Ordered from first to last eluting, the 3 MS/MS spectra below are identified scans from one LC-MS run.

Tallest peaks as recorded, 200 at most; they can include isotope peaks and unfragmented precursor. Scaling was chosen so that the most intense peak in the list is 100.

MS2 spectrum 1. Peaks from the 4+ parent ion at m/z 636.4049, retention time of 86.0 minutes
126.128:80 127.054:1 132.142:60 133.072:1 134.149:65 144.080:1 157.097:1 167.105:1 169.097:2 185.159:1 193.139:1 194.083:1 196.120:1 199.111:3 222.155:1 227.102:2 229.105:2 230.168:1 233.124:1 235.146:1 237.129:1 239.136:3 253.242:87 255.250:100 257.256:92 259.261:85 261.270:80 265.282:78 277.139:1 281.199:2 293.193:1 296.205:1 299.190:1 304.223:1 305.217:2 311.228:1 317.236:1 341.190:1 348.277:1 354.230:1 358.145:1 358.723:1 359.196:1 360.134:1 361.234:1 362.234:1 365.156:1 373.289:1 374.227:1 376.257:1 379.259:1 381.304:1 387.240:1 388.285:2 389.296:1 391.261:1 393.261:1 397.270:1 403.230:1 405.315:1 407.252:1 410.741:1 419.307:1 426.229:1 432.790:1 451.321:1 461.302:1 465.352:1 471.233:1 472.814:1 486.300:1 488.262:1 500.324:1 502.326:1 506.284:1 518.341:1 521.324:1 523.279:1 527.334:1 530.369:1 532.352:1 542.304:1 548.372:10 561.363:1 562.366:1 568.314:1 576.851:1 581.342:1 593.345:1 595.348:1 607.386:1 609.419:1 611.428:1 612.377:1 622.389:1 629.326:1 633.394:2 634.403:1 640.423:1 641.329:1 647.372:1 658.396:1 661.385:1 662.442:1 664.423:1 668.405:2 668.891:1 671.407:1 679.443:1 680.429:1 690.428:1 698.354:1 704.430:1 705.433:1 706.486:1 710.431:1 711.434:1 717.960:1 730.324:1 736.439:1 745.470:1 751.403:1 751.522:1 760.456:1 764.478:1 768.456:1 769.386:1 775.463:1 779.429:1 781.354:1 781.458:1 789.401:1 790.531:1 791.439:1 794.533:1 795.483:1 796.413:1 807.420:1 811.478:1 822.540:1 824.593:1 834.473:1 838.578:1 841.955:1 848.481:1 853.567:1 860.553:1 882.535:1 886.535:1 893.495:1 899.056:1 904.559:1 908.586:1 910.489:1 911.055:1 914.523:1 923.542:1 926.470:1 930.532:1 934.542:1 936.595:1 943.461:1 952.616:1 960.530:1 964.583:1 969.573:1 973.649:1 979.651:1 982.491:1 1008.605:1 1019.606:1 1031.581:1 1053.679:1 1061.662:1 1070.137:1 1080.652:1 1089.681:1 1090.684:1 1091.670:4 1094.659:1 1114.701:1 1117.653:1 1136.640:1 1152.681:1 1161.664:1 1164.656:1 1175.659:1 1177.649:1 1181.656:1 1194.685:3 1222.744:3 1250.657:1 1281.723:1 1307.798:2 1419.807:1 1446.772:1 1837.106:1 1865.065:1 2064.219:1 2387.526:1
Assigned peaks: 451.321 y1 +K(tmtpro), 548.372 y2 +P, 362.234 b1 +(tmtpro)-G, 794.533 b2 +K(tmtpro), 1091.670 b5 +APE, 668.405 b7++ +MI, 717.960 y7-NH3++, 472.814 b4-H2O++, 305.217 cleaved tag, 126.128 tag reporter, 132.142 tag reporter, 134.149 tag reporter
Best match: (tmtpro)-GK(tmtpro)APEMIVQK(tmtpro)PK(tmtpro) (0.90)
Mass error: +3.2 ppm

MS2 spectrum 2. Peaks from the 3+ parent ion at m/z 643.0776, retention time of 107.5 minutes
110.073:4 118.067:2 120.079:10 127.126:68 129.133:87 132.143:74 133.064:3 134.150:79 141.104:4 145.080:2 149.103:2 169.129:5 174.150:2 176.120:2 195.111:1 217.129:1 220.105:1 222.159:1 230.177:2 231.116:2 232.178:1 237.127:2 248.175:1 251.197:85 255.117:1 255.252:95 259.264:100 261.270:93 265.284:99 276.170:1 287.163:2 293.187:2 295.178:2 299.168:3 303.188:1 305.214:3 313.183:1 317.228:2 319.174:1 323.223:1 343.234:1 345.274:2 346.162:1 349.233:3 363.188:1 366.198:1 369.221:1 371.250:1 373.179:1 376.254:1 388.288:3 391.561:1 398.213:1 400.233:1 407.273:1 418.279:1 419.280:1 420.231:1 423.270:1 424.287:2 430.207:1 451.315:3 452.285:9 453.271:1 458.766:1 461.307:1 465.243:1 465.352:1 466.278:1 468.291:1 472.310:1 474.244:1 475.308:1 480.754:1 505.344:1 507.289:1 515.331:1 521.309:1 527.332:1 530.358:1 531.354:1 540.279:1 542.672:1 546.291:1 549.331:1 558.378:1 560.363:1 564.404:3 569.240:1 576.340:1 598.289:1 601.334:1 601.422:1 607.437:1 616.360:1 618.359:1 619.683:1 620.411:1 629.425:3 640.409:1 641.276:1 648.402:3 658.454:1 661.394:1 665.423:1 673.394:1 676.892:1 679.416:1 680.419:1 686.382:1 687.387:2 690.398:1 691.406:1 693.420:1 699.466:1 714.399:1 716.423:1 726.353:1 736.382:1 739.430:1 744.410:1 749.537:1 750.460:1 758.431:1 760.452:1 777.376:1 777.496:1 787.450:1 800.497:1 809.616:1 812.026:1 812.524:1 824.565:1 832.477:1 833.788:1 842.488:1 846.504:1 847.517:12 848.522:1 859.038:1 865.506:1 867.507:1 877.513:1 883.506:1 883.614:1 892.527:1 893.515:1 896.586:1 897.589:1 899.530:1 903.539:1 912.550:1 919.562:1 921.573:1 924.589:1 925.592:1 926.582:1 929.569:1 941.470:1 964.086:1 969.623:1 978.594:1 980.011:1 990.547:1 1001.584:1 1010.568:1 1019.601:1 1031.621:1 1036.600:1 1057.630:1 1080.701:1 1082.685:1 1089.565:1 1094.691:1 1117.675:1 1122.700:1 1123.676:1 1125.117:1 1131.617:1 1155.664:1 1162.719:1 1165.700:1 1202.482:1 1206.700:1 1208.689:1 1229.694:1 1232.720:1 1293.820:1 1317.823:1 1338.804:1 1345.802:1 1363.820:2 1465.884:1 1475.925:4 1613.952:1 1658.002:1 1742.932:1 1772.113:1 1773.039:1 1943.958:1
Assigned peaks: 451.315 y1 +K(tmtpro), 564.404 y2 +L, 679.416 y3 +D, 750.460 y4 +A, 847.517 y5 +P, 640.409 y6++ +K(tmtpro), 1475.925 y8 +PV, 452.285 b1 +(tmtpro)-F, 549.331 b2 +P, 648.402 b3 +V, 1080.701 b4 +K(tmtpro), 1363.820 b7 +PAD, 1345.802 b7-H2O, 673.394 b7-H2O++, 424.287 a1, 620.411 a3, 120.079 imm(F), 305.214 cleaved tag, 127.126 tag reporter, 129.133 tag reporter, 132.143 tag reporter, 134.150 tag reporter, 680.419 y3 iso1, 848.522 y5 iso1
Best match: (tmtpro)-FPVK(tmtpro)PADLK(tmtpro) (0.90)
Mass error: -0.7 ppm

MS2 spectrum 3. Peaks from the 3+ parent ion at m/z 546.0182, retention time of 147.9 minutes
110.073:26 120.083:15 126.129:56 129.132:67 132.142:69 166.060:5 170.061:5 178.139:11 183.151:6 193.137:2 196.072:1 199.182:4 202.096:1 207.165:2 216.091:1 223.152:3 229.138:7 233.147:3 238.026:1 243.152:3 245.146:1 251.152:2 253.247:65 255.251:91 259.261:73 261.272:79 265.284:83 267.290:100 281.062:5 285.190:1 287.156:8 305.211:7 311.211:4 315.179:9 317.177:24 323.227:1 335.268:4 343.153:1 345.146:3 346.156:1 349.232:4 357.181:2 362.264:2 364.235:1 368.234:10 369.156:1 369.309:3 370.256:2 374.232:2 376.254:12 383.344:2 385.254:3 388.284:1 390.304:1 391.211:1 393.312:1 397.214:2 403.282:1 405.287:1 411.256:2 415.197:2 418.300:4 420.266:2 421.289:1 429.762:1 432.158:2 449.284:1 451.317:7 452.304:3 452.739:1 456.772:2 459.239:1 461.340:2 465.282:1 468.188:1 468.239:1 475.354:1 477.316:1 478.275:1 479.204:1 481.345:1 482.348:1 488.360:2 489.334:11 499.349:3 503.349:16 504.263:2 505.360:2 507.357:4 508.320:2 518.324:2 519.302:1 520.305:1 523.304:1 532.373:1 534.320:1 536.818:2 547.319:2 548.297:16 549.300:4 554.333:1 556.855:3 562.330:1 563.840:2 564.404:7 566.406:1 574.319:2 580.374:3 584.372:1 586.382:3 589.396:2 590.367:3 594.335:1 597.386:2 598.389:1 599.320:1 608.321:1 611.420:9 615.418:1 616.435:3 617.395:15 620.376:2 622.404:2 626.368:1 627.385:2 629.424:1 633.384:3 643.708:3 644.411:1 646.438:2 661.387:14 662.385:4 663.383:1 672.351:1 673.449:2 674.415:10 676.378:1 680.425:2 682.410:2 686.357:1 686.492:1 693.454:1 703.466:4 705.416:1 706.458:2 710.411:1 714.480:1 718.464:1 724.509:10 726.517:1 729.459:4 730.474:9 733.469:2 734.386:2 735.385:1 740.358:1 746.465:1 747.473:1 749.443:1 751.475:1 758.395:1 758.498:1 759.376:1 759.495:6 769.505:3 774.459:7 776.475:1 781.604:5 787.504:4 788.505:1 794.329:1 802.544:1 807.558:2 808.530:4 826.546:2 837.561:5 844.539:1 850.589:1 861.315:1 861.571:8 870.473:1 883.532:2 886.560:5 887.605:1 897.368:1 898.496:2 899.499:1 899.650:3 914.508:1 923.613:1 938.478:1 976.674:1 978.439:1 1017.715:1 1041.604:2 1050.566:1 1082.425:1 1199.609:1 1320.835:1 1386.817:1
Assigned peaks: 451.317 y1 +K(tmtpro), 564.404 y2 +L, 376.254 b1 +(tmtpro)-A, 489.334 b2 +L, 617.395 b3 +Q, 674.415 b4 +G, 787.504 b5 +L, 886.560 b6 +V, 733.469 y3-NH3, 461.340 a2, 589.396 a3, 126.129 tag reporter, 129.132 tag reporter, 132.142 tag reporter, 788.505 b5 iso1
Best match: (tmtpro)-ALQGLVWLK(tmtpro) (0.90)
Mass error: -2.5 ppm

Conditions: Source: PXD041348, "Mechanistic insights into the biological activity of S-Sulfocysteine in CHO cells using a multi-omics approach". The sample was sourced from Cricetulus griseus. Conditions of this sample: run type: fraction series; strain: CHO-K1 GS; material: cells; extract: tryptic peptides, high pH reversed-phase fraction; fraction: fraction 4. The proteins had been digested by trypsin. Measurements were performed with timsTOF Pro as the instrument.